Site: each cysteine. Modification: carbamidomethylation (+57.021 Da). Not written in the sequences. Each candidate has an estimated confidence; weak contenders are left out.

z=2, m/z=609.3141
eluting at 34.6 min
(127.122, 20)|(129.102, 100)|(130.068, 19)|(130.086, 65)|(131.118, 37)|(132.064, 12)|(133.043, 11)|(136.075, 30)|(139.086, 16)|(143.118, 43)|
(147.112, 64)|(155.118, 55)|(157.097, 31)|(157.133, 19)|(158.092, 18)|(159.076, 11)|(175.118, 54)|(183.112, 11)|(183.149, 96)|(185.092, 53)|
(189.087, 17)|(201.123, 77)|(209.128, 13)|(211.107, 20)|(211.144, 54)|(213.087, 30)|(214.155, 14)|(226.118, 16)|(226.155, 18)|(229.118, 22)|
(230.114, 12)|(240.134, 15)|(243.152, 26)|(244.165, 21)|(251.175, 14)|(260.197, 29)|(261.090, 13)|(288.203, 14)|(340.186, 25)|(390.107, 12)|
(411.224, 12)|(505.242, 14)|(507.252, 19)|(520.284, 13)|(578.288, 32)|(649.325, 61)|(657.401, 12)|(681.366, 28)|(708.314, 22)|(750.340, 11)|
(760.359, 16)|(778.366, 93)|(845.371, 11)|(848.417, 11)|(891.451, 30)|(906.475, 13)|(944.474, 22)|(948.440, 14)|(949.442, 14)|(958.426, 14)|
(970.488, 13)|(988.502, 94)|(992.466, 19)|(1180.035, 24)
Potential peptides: {"[+26.0157]-KALETCGGDLK": "70%"}
Explained peaks:
127.122  a1
129.102  y1-H2O
130.086  y1-NH3
133.043  imm(C(cam))
147.112  y1
155.118  b1
209.128  b2-NH3
226.155  b2
260.197  y2
750.340  y7
958.426  b9
992.466  y9

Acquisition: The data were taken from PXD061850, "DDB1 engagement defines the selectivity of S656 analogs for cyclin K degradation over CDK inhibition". Species: Homo sapiens. Recorded for this sample: strain: OCI-AML5; material: cells. The proteins were cleaved with trypsin. Mass spectrometer Q Exactive HF, fragmentation HCD.